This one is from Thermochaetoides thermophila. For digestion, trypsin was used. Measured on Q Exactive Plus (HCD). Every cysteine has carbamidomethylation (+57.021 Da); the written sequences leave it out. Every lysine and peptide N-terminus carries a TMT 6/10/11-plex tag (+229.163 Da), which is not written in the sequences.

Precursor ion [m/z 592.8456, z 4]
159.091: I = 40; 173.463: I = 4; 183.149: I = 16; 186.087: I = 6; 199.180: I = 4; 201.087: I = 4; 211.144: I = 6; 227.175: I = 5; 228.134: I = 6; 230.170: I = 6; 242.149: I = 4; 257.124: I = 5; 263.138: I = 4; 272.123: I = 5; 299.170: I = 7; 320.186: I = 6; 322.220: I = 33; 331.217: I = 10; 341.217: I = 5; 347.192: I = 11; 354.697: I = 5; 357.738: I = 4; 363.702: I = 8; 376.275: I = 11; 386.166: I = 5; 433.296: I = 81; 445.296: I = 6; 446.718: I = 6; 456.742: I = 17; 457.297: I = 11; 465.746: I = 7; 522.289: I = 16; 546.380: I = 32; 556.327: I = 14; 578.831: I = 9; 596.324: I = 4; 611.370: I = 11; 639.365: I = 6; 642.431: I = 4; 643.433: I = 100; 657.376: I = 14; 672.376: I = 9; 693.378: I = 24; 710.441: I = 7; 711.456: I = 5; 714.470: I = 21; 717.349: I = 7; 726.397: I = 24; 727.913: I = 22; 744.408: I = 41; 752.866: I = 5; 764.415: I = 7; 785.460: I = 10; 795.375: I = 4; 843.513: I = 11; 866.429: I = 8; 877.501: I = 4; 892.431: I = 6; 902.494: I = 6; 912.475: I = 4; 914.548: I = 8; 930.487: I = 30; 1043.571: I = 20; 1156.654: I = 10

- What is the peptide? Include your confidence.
  TPQTSWLLLNAAEAPIGK, probability 99%

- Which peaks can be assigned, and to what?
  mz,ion
376.275,y1+
433.296,y2+
546.380,y3+
643.433,y4+
322.220,y4++
714.470,y5+
357.738,y5++
843.513,y6+
914.548,y7+
331.217,b1+
556.327,b3+
657.376,b4+
744.408,b5+
930.487,b6+
1043.571,b7+
1156.654,b8+
639.365,b4-H2O+
726.397,b5-H2O+
912.475,b6-H2O+
902.494,a6+
183.149,internal-PI-CO
186.087,internal-NA
199.180,internal-LL-CO
201.087,internal-AE
211.144,internal-PI
227.175,internal-LL
228.134,internal-LN
257.124,internal-NAA
272.123,internal-AAE
299.170,internal-LNA
341.217,internal-LLN
386.166,internal-NAAE
159.091,W immonium
230.170,intact tag

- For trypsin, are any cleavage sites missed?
  None.

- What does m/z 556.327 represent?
  At m/z 556.327: b3+, corresponding to the first 3 residues (TPQ), charge 1+.

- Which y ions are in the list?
  y1, y2, y3, y4, y5, y6 and y7.

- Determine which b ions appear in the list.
  b1, b3, b4, b5, b6, b7 and b8.